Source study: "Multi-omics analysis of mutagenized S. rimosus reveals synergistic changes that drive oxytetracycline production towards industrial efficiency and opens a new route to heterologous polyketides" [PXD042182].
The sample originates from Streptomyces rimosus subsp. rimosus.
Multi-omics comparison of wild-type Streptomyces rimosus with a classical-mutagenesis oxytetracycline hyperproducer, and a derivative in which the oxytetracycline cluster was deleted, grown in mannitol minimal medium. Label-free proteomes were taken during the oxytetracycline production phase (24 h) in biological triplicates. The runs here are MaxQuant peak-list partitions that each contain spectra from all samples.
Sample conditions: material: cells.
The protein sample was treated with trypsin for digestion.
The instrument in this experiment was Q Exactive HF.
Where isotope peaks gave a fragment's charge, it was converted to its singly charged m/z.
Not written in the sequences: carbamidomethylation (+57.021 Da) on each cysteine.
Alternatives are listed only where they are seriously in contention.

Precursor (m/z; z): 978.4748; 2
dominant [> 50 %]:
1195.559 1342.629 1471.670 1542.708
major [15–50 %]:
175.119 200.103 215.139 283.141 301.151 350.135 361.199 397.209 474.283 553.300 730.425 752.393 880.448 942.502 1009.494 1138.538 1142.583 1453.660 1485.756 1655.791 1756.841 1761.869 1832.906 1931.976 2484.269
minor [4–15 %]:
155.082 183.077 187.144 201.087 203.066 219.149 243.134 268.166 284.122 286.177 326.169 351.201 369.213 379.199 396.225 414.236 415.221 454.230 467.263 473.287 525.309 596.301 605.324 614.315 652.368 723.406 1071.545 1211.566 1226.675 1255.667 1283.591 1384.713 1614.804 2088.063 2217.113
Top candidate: AQTLAEFGEEQFMLWR, 0.90
Elemental formula: C89H130N22O26S
Calculated mass: 1954.9247 Da
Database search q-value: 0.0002
Source protein: 2,3-bisphosphoglycerate-dependent phosphoglycerate mutase (gpmA2, A0ABY3Z5M1)
Protein's organism: Streptomyces rimosus
Residues whose order the peaks leave open: A1-Q2
What each peak is:
* 175.119 = y(1)
* 183.077 = b(2)-17
* 187.144 = int(TL-28)
* 200.103 = b(2)
* 201.087 = int(AE)
* 215.139 = int(TL)
* 268.166 = int(TLA-18)
* 283.141 = b(3)-18
* 284.122 = b(3)-17
* 286.177 = int(TLA)
* 301.151 = b(3)
* 361.199 = y(2)
* 396.225 = b(4)-18
* 397.209 = b(4)-17
* 414.236 = b(4)
* 415.221 = int(TLAE)
* 467.263 = b(5)-18
* 474.283 = y(3)
* 596.301 = b(6)-18
* 605.324 = y(4)
* 614.315 = b(6)
* 752.393 = y(5)
* 880.448 = y(6)
* 1009.494 = y(7)
* 1138.538 = y(8)
* 1195.559 = y(9)
* 1342.629 = y(10)
* 1453.660 = y(11)-18
* 1471.670 = y(11)
* 1542.708 = y(12)
* 1655.791 = y(13)
* 1756.841 = y(14)